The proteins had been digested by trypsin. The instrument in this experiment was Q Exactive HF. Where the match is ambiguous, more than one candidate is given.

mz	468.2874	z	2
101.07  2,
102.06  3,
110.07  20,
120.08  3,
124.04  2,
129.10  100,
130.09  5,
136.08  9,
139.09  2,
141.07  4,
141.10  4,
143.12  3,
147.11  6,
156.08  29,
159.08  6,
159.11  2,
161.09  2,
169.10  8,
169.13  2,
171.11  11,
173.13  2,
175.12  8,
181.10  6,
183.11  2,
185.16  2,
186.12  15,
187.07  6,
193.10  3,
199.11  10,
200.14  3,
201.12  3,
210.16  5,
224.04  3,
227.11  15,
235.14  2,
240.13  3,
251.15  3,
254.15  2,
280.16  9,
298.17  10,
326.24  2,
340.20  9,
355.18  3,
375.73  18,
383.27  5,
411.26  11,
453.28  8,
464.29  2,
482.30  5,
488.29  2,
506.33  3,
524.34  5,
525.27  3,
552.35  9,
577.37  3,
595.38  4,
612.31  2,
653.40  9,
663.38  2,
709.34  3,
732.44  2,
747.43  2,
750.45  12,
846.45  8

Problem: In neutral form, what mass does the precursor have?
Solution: Neutral mass: 934.560 Da; formula: (m/z − 1.00728) × 2.

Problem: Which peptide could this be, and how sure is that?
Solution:
* GKPTVILAH (almost certain)

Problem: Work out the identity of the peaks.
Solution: 110.07 immonium H; 156.08 y_1+; 169.10 b_2-NH3+; 186.12 b_2+; 227.11 y_2+; 280.16 int(PTV-H2O); 298.17 int(PTV); 326.24 int(VIL); 340.20 y_3+; 375.73 y_7++; 411.26 int(PTVI); 453.28 y_4+; 524.34 int(PTVIL); 552.35 y_5+; 595.38 int(PTVILA); 653.40 y_6+; 732.44 y_7-H2O+; 750.45 y_7+

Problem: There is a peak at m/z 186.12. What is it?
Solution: The ion b_2+ gives the peak at m/z 186.12; it corresponds to the first 2 residues (GK), charge 1+.

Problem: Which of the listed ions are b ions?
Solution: b2.